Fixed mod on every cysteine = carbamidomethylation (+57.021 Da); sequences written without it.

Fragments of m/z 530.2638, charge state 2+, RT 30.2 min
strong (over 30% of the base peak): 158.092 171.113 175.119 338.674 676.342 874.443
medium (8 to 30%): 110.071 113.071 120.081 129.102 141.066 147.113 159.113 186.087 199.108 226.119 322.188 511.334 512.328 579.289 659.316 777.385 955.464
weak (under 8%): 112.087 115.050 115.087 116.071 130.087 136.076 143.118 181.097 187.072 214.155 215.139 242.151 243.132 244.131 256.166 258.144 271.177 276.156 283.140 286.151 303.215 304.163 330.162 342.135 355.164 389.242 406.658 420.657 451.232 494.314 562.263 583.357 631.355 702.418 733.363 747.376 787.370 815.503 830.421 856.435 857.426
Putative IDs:
1. NAPTPQEFR | 0.99
Mods: none; Cleavages seen: 7 of 8; From protein: Neural cell adhesion molecule 1 (NCAM1, G1SQI4); Position in protein: 120-128; Organism: Oryctolagus cuniculus
Assigned peaks:
- 112.09: imm R-17
- 120.08: imm F
- 158.09: a2
- 171.11: int PT-28
- 175.12: y1
- 181.10: int PT-18
- 186.09: b2
- 199.11: int PT
- 226.12: int PQ
- 283.14: b3
- 322.19: y2
- 330.16: y5-17(2+)
- 338.67: y5(2+)
- 355.16: int PQE
- 451.23: y3
- 562.26: y4-17
- 579.29: y4
- 659.32: y5-17
- 676.34: y5
- 777.39: y6
- 856.44: y7-18
- 874.44: y7

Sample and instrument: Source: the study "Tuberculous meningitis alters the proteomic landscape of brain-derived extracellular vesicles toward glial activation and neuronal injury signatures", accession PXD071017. In terms of species, the sample is from Oryctolagus cuniculus. Protease used: trypsin. Recorded on Orbitrap Exploris 240.